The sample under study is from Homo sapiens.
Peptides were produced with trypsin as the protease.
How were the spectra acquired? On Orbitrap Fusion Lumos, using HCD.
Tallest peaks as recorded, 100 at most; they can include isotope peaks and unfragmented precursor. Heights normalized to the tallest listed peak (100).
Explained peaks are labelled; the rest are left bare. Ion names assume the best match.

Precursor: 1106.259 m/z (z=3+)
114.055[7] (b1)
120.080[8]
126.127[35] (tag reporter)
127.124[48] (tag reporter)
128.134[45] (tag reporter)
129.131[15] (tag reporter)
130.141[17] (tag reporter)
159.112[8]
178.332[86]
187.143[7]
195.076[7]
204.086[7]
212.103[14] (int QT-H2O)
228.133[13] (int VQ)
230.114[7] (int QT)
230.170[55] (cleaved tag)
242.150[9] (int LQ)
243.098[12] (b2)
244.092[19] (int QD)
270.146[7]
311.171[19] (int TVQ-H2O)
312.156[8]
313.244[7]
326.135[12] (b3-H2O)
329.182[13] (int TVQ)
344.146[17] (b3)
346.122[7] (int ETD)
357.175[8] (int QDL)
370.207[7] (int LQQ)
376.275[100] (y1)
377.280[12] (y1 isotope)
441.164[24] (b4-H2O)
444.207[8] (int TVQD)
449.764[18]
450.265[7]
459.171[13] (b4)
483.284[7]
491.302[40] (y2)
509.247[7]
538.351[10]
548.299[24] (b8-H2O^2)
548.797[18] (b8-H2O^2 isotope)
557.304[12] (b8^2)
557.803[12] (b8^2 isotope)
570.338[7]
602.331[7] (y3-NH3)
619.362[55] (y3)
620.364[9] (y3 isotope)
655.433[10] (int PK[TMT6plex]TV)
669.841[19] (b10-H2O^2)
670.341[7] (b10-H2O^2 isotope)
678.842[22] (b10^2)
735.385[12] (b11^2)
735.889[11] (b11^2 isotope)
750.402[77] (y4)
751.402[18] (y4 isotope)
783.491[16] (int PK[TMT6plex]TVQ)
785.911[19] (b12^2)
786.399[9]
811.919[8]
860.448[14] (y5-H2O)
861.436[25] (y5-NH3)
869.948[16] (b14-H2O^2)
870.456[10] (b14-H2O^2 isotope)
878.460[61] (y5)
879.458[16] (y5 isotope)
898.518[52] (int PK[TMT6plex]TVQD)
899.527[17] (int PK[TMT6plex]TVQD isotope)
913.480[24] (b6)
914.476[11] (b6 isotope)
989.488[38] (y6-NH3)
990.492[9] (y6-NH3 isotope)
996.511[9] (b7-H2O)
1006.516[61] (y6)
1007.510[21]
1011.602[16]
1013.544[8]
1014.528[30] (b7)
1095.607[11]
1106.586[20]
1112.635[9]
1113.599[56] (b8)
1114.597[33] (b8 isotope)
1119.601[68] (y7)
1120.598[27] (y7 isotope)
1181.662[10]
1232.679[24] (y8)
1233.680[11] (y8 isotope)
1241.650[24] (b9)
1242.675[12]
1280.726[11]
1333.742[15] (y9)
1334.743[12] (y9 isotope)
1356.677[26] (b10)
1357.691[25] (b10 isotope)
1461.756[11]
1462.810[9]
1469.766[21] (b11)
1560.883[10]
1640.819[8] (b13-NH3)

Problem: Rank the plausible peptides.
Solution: [Acetyl]-AETDPK[TMT6plex]TVQDLTSVVQTLLQQMQDK[TMT6plex] (almost certain)